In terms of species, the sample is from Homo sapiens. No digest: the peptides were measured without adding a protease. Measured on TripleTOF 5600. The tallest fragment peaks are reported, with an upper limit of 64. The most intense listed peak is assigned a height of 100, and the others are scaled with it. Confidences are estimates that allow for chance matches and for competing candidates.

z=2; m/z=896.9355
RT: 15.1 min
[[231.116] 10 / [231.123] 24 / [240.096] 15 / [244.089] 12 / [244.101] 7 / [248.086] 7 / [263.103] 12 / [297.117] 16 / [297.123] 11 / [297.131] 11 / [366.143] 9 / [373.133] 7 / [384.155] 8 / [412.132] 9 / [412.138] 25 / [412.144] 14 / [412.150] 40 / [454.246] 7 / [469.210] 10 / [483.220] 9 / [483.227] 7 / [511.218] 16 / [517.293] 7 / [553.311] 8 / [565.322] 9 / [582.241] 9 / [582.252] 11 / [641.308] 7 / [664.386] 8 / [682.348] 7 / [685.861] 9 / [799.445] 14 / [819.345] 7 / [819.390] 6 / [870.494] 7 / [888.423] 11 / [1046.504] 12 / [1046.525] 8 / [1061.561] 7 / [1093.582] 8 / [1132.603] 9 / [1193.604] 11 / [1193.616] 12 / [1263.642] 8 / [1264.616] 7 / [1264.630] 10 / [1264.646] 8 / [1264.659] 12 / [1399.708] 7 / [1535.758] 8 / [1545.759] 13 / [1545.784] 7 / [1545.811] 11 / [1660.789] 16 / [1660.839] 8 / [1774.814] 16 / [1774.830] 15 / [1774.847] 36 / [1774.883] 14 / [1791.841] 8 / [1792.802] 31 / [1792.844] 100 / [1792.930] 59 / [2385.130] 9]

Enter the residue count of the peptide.
A total of 17 residues.

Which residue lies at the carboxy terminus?
Asparagine, written N.

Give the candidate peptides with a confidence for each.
{"EGAGDVAFVKHSTVFDN": "99%"}

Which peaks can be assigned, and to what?
b_3-H2O at 240.096 | int AGD at 244.089 | y_2 at 248.086 | b_4-H2O at 297.117 | b_5-H2O at 412.144 | int KHST at 454.246 | b_6-H2O at 511.218 | b_7-H2O at 582.252 | b_13-H2O^2 at 641.308 | y_12^2 at 682.348 | y_7 at 819.345 | prec-NH3^2 at 888.423 | y_9 at 1046.525 | y_10 at 1193.604 | y_11 at 1264.630 | y_14 at 1535.758 | b_15 at 1545.759 | b_16 at 1660.789 | prec at 1792.844

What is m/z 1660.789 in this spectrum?
The peak at m/z 1660.789 is assigned to b_16, which represents the first 16 residues (EGAGDVAFVKHSTVFD), charge 1+.

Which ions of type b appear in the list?
b15 and b16.